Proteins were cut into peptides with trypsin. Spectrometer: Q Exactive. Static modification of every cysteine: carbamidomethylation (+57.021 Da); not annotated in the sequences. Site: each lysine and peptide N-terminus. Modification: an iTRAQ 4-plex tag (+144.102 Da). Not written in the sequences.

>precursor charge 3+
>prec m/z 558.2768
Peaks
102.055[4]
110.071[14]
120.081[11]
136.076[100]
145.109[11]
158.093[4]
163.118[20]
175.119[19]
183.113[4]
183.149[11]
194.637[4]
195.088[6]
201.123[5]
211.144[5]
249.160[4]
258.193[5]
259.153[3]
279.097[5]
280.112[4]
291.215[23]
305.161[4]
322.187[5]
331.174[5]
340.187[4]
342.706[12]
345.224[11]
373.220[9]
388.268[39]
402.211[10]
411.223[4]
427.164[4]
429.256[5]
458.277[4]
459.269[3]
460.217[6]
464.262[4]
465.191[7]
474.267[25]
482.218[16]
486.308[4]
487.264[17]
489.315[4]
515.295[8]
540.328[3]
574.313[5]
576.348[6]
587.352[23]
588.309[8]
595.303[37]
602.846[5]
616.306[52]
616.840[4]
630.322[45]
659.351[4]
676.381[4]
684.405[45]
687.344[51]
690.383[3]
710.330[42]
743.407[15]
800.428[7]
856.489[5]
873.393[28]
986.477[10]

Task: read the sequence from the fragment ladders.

For precursor m/z 558.2768 and charge 3+: neutral mass 1671.809 Da.

Take water plus a proton (19.018) as the start and read the y series from the C-terminus:
y1 175.119: +156.101 = R
y2 322.187: +147.068 = F
y3 482.218: +160.031 = C(+57.02)
y4 595.303: +113.085 = L/I
y5 710.330: +115.027 = D
y6 873.393: +163.063 = Y
y7 986.477: +113.084 = L/I
Step from the last y ion to MH+: 686.34 = an unresolved gap

From the N-terminus, the b series, with one proton (1.007) as its origin:
b1 258.193: +257.186 = L/I with the terminal +144.10
b2 373.220: +115.027 = D
b3 487.264: +114.044 = N
b4 616.306: +129.042 = E
b5 687.344: +71.038 = A
b6 800.428: +113.084 = L/I

This spectrum was matched to IDNEALYDICFR, which has a computed mass of 1671.805 Da. The mass differences alone cannot distinguish L from I.

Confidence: high, 99%
Fragment assignments: E immonium (102.055), F immonium (120.081), Y immonium (136.076), whole tag (145.109), y1-17 (158.093), y1 (175.119), b1 (258.193), internal YD (279.097), y2-17 (305.161), y2 (322.187), a2 (345.224), b2 (373.220), a3 (459.269), y3-17 (465.191), y3 (482.218), b3 (487.264), a4 (588.309), y4 (595.303), b4 (616.306), a5 (659.351), b5 (687.344), y5 (710.330), b6 (800.428), y6 (873.393), y7 (986.477)